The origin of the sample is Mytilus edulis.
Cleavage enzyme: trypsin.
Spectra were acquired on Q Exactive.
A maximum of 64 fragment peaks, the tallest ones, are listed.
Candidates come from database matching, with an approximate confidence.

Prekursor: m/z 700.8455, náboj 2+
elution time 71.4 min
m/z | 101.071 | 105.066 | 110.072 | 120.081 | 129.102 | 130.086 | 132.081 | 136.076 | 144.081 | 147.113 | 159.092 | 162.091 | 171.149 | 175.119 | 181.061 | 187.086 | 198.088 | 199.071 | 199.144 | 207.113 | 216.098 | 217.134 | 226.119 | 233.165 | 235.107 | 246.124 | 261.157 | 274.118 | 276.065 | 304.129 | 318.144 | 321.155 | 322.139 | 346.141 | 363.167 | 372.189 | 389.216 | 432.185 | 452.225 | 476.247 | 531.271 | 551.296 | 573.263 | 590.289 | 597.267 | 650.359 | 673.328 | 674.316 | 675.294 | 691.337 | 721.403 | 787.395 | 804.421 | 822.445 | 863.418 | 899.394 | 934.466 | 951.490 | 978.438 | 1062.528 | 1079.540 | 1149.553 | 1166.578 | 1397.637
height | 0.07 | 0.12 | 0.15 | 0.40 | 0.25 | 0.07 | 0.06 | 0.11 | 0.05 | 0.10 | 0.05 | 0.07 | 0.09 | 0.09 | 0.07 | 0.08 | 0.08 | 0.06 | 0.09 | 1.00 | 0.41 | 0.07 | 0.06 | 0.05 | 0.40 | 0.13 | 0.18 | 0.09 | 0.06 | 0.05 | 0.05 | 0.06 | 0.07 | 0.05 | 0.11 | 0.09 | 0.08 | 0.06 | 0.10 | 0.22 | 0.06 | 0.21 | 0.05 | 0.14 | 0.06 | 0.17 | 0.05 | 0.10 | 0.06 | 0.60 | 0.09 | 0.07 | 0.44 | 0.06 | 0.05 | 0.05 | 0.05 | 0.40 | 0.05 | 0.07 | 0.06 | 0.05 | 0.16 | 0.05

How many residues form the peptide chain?
Number of residues: 12.

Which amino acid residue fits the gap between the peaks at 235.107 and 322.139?
It works out to 87.032, which fits serine (S) (residue mass 87.032).

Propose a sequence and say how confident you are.
SFSQFITNSQNK
Confidence: 0.99

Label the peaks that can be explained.
207.113 (a2), 691.337 (y6), 804.421 (y7), 216.098 (int(SQ)), 120.081 (imm. F), 235.107 (b2), 951.490 (y8), 129.102 (y1-18), 476.247 (y4), 261.157 (y2), 1166.578 (y10), 590.289 (y5), 363.167 (int(FSQ)), 147.113 (y1), 674.316 (y6-17), 372.189 (y3-17), 389.216 (y3), 198.088 (int(SQ-18)), 130.086 (y1-17), 322.139 (b3), 787.395 (y7-17), 1062.528 (y9-17), 101.071 (imm. Q), 1079.540 (y9), 432.185 (b4-18), 597.267 (b5), 531.271 (y9-18^2+), 673.328 (y6-18), 934.466 (y8-17), 573.263 (y5-17), 1149.553 (y10-17), 304.129 (b3-18)

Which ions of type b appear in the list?
b2, b3 and b5.